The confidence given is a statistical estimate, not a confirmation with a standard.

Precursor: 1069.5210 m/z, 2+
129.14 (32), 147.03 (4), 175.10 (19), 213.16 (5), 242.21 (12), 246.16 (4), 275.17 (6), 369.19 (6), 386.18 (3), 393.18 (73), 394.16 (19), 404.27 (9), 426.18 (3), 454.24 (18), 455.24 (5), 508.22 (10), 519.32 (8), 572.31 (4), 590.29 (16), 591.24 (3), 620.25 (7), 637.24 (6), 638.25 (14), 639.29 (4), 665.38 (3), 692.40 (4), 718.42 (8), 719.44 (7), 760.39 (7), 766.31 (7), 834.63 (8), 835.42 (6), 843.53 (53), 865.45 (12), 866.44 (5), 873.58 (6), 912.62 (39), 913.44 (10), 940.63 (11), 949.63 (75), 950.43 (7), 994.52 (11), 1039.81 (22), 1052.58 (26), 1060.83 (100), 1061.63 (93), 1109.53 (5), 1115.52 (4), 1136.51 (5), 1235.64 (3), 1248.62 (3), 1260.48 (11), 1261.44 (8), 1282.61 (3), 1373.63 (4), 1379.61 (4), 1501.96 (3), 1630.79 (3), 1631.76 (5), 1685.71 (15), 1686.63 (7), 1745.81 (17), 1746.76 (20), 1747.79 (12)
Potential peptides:
* KGESQTEIEITREEDFAR (firm, 99%)
PTMs: none | Bond coverage: 10 of 17 | Precursor neutral mass: 2137.027 Da | Residues the ladder does not order: K1-E3, S4-E7, I8-E9, T11-R12
Fragment matches: 175.10 is y1; 246.16 is y2; 393.18 is y3; 508.22 is y4; 637.24 is y5; 766.31 is y6; 1136.51 is y9; 912.62 is y15^2+; 760.39 is b7; 1115.52 is b10; 1501.96 is b13; 1630.79 is b14; 1745.81 is b15; 620.25 is y5-17; 1248.62 is y10-17; 1060.83 is precursor-18^2+; 394.16 is y3 M+1; 1746.76 is b15 M+1

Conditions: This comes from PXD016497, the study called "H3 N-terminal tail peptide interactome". Sample origin: Xenopus laevis. The peptides result from digestion with trypsin. The instrument in this experiment was Orbitrap Fusion; ions were fragmented by HCD. MS2 resolution: low (0.5 m/z tolerance).